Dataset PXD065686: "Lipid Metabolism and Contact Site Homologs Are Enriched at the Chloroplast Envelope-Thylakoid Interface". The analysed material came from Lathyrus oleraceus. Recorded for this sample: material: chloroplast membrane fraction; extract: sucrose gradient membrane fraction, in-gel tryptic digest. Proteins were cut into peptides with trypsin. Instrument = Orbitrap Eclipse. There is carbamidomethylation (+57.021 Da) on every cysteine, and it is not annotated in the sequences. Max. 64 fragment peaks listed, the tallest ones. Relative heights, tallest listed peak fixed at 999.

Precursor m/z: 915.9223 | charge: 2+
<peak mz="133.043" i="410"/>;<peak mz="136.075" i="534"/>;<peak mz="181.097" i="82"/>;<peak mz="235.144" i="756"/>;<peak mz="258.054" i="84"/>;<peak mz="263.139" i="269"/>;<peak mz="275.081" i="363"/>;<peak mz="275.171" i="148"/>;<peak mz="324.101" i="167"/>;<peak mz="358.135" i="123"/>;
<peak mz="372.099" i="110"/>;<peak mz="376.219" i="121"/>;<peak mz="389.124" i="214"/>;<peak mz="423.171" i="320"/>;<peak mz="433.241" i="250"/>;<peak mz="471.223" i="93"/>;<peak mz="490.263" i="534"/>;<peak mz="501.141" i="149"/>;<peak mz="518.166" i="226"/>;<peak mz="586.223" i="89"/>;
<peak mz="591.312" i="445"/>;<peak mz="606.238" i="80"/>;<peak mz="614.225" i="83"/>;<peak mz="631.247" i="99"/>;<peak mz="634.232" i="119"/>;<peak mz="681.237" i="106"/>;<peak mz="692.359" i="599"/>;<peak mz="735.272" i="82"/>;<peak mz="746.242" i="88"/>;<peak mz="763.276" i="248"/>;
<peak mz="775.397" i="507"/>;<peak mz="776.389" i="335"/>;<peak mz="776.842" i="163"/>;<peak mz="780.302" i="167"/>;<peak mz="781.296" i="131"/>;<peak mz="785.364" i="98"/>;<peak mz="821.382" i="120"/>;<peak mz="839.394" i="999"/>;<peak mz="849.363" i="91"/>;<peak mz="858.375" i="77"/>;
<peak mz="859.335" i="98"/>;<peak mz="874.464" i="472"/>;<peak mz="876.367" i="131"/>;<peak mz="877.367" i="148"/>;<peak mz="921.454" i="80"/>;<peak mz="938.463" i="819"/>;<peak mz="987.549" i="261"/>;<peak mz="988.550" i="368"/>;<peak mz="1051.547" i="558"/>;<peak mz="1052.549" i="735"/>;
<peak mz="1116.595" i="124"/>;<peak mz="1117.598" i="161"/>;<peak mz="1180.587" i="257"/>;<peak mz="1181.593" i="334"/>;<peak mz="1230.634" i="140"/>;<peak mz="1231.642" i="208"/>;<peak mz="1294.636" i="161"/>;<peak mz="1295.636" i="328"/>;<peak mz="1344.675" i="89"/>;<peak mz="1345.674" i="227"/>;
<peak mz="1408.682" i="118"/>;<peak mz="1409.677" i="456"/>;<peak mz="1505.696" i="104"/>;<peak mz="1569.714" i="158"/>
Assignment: VYCNNELVM[Oxidation]TTGGTQK (99%)
Modified residues: oxidation on M9
Molecular formula: C75H123N21O28S2
Error: +0.7 ppm
Cleavages seen: 13 of 15
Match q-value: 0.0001
From protein: 50S ribosomal protein L31 (KIW84_060175, A0A9D4W1K7)
Position in protein: 53-68
Neutral mass: 1829.830 Da
Residues the ladder does not order: V1-Y2, Q15-K16
Annotated peaks: {"immonium C(cam)": 133.04, "immonium Y": 136.08, "a2": 235.14, "b2": 263.14, "int. CN": 275.08, "y2": 275.17, "int. YC": 324.10, "int. NNE": 358.14, "y3": 376.22, "int. CNN": 389.12, "b3": 423.17, "y4": 433.24, "int. NNEL": 471.22, "y5": 490.26, "int. CNNE": 518.17, "y6": 591.31, "b5-17": 634.23, "y7": 692.36, "b6-17": 763.28, "y8-64": 775.40, "b6": 780.30, "y8-18": 821.38, "y8": 839.39, "y9-64": 874.46, "b7-17": 876.37, "y9": 938.46, "y10-64": 987.55, "y10": 1051.55, "y10 M+1": 1052.55, "y11-64": 1116.60, "y11-64 M+1": 1117.60, "y11": 1180.59, "y11 M+1": 1181.59, "y12-64": 1230.63, "y12-64 M+1": 1231.64, "y12": 1294.64, "y13-64": 1344.68, "y13": 1408.68}